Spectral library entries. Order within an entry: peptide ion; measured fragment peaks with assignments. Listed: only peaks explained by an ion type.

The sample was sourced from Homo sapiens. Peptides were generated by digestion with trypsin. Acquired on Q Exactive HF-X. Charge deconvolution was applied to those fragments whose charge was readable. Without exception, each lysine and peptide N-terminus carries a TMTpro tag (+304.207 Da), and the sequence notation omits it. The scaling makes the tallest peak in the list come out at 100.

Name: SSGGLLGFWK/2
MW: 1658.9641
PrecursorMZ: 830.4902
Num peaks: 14
120.081 56 imm(F)
159.092 50 imm(W)
305.214 55 cleaved tag
392.247 17 b1
451.321 100 y1
593.323 20 b4
637.400 26 y2
678.412 19 a5
706.406 31 b5
819.489 24 b6
841.490 13 y4
842.493 14 y4 M+1
876.513 25 b7
1023.583 22 b8
How sure: very strong

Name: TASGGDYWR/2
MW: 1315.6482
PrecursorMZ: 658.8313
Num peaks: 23
112.087 8 imm(R-NH3)
136.076 24 imm(Y)
158.093 15 y1-NH3
159.092 41 imm(W)
175.119 66 y1
305.214 15 cleaved tag
317.109 6 internal-SGGD
344.172 19 y2-NH3
361.198 11 y2
406.262 9 b1
477.299 10 b2
507.235 5 y3-NH3
524.262 100 y3
564.332 5 b3
622.263 5 y4-NH3
639.288 4 y4
753.333 6 y6
793.402 43 b6
840.363 5 y7
911.400 10 y8
928.467 5 a7
956.467 9 b7
1316.658 29 parent
How sure: very strong

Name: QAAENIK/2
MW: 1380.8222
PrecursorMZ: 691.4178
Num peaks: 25
305.214 36 cleaved tag
315.130 3 internal-AEN
386.167 3 internal-AAEN
405.279 20 a1
433.273 70 b1
451.320 64 y1
476.316 9 a2
504.311 43 b2
547.354 5 a3
564.405 25 y2
575.348 34 b3
676.395 7 a4
678.448 33 y3
682.411 4 parent-H2O 2+
682.906 8 parent-NH3 2+
704.391 42 b4
789.478 4 y4-H2O
790.435 8 a5
807.490 19 y4
818.433 66 b5
878.528 21 y5
903.521 12 a6
931.518 38 b6
949.568 26 y6
1381.826 100 parent
How sure: very strong

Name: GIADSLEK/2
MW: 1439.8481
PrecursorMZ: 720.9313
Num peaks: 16
305.214 76 cleaved tag
362.236 49 b1
447.326 20 a2
451.320 100 y1
475.320 47 b2
546.357 26 b3
580.363 42 y2
661.385 76 b4
693.448 10 y3
748.417 30 b5
780.480 52 y4
833.506 11 a6
861.501 18 b6
895.507 15 y5
966.543 14 y6
990.541 40 b7
How sure: very strong

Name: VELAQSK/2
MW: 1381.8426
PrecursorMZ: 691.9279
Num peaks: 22
305.215 34 cleaved tag
376.289 12 a1
404.284 21 b1
451.322 33 y1
505.333 3 a2
533.327 25 b2
538.354 16 y2
618.416 4 a3
646.411 18 b3
649.386 3 y3-NH3
666.414 11 y3
682.924 2 parent-H2O 2+
683.420 2 parent-NH3 2+
717.449 15 b4
737.451 11 y4
817.514 2 a5
845.509 11 b5
850.536 8 y5
914.534 2 b6-H2O
932.547 3 b6
979.578 9 y6
1382.850 100 parent
How sure: very strong

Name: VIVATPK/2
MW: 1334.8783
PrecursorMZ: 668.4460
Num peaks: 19
305.214 38 cleaved tag
376.288 28 a1
404.283 73 b1
451.320 22 y1
489.373 4 a2
517.368 47 b2
548.374 100 y2
588.441 3 a3
616.436 35 b3
649.422 19 y3
687.474 34 b4
702.447 6 y4-H2O
720.459 17 y4
760.527 3 a5
770.511 4 b5-H2O
788.521 24 b5
819.527 9 y5
932.611 10 y6
1335.886 22 parent
How sure: very strong